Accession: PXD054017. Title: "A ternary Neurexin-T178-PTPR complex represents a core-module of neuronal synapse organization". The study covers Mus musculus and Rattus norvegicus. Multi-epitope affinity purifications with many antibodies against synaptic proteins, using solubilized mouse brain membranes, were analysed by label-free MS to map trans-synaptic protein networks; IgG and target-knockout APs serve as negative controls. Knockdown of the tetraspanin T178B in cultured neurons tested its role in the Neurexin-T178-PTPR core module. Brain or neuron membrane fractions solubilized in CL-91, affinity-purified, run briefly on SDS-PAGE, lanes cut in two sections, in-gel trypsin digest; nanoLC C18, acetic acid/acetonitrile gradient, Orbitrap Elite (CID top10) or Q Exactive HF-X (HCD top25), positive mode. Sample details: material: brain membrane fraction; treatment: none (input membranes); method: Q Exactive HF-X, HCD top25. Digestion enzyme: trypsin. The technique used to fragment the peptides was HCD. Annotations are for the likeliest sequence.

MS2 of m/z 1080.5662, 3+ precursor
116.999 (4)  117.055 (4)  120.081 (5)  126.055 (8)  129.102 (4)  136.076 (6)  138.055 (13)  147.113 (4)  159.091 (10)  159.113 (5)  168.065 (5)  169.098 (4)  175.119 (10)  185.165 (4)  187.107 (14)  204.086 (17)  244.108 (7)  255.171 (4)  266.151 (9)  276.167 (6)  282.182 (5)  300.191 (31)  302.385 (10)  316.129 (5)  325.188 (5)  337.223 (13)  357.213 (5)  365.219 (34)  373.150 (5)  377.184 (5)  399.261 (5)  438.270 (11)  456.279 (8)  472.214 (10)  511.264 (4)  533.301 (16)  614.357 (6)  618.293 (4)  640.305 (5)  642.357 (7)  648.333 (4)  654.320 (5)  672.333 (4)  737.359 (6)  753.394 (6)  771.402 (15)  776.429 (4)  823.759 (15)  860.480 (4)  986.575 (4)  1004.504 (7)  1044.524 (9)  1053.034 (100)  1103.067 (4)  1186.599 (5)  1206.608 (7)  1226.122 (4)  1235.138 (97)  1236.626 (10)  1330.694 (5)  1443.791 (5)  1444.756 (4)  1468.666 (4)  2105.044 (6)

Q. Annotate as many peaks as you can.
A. 175.119: y(1) +R | 276.167: y(2) +T | 533.301: y(4) +KE | 648.333: y(5) +D | 860.480: y(7) +LV | 1004.504: y(18)++ | 2105.044: y(19) +P | 1053.034: y(19)++ | 1186.599: y(22)++ +PAV | 1235.138: y(23)++ +P | 187.107: b(2) +SV | 300.191: b(3) +I | 399.261: b(4) +V | 456.279: b(5) +G | 642.357: b(6) +W | 771.402: b(7) +E | 1044.524: y(19)-NH3++ | 1226.122: y(23)-H2O++ | 169.098: b(2)-H2O | 282.182: b(3)-H2O | 438.270: b(5)-H2O | 753.394: b(7)-H2O | 159.113: a(2) | 614.357: a(6) | 244.108: int. GW | 266.151: int. PPA | 316.129: int. WE | 365.219: int. PPAV | 373.150: int. GWE | 377.184: int. YNV | 472.214: int. VGWE | 136.076: imm Y | 159.091: imm W

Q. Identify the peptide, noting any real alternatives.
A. SVIVGWEPPAVPPGWGTVSSYNVLVDKETR
Confidence: 0.99
Likely co-fragmented peptide: VTSMQAVINETPLPIDLYR (2+, m/z 1080.58): 618.293: b(6) | 776.429: y(6) | 986.575: y(8) | 1330.694: y(11) | 1443.791: y(12)